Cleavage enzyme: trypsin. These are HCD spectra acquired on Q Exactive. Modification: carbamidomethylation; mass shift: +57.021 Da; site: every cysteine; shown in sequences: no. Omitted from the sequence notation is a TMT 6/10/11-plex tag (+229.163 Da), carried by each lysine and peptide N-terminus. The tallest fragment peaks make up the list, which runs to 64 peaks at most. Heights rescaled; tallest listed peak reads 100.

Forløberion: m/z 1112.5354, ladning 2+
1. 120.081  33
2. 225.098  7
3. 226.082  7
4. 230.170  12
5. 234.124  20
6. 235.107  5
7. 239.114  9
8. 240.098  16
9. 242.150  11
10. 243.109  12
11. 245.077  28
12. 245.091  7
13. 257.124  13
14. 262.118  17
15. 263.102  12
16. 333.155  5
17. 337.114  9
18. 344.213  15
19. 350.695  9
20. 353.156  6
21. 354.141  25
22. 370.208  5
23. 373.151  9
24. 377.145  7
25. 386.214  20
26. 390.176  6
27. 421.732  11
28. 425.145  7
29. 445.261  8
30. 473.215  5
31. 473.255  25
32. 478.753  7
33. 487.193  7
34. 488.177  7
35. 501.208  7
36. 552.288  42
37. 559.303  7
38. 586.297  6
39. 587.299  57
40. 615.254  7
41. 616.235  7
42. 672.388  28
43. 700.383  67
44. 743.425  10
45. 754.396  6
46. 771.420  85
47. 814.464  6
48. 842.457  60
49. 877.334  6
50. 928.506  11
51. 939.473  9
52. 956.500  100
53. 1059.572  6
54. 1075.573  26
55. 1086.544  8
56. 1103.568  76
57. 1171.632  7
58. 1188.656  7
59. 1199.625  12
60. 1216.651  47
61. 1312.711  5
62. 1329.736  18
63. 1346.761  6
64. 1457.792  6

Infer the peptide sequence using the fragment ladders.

The neutral mass is 2223.056 Da for the 2+ precursor at m/z 1112.5354.

The b-ion series, read from the N-terminus, with a start of 1.007 (one proton):
b1 344.213: +343.206 = N with the terminal +229.16
b2 473.255: +129.042 = E
b3 587.299: +114.044 = N
b4 700.383: +113.084 = L/I
b5 771.420: +71.037 = A
b6 842.457: +71.037 = A
b7 956.500: +114.043 = N
b8 1103.568: +147.068 = F
b9 1216.651: +113.083 = L/I
b10 1329.736: +113.085 = L/I
b11 1457.792: +128.056 = Q
Subtracting water and the last b ion from MH+: 748.26 = an open gap

These singly charged ions give only part of the sequence: NENLAANFLLQ<gap 748.26>. Any L could be I.

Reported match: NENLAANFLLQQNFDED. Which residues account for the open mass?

The gap of 748.26 is QNFDED, calculated 748.266.
Total: 2223.065 Da calculated, 2223.056 Da from the precursor.

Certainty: confident
Peak assignments:
- immonium F, 120.081
- cleaved tag, 230.170
- NF-CO internal, 234.124
- FD-CO internal, 235.107
- LQ internal, 242.150
- QN internal, 243.109
- y2-H2O, 245.077
- QQ internal, 257.124
- NF internal, 262.118
- FD internal, 263.102
- ANF internal, 333.155
- b1, 344.213
- LQQ internal, 370.208
- NFD internal, 377.145
- QNF internal, 390.176
- a2, 445.261
- b2, 473.255
- a3, 559.303
- b3, 587.299
- a4, 672.388
- b4, 700.383
- a5, 743.425
- b5-NH3, 754.396
- b5, 771.420
- a6, 814.464
- b6, 842.457
- y7-H2O, 877.334
- a7, 928.506
- b7-NH3, 939.473
- b7, 956.500
- a8, 1075.573
- b8-NH3, 1086.544
- b8, 1103.568
- a9, 1188.656
- b9-NH3, 1199.625
- b9, 1216.651
- b10-NH3, 1312.711
- b10, 1329.736
- b11, 1457.792